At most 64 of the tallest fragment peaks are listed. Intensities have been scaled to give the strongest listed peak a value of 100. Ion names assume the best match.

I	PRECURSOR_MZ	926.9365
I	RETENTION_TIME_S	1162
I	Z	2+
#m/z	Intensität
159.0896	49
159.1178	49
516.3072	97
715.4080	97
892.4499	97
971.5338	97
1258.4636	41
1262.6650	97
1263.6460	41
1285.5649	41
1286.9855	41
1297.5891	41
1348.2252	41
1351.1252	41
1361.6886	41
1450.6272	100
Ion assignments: y4 = 516.3072, y6 = 715.4080, y8 = 971.5338, y10 = 1262.6650, b13 = 1450.6272
Ranked matches:
- SSSDDVYQQQAQLLDR (fairly high, 90%)
Molecular formula: C76H121N23O31 | Calculated mass: 1851.8599 Da | Error: -0.8 ppm | Explained intensity: 48% | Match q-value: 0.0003 | Neutral mass: 1851.858 Da

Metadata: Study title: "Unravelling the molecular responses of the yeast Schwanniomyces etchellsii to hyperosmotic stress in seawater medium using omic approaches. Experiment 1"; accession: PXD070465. The sample: organism: Schwanniomyces etchellsii; strain: CECT 11406; material: yeast cells. Proteolysis was carried out with trypsin. What were the spectra measured on? TripleTOF 6600+.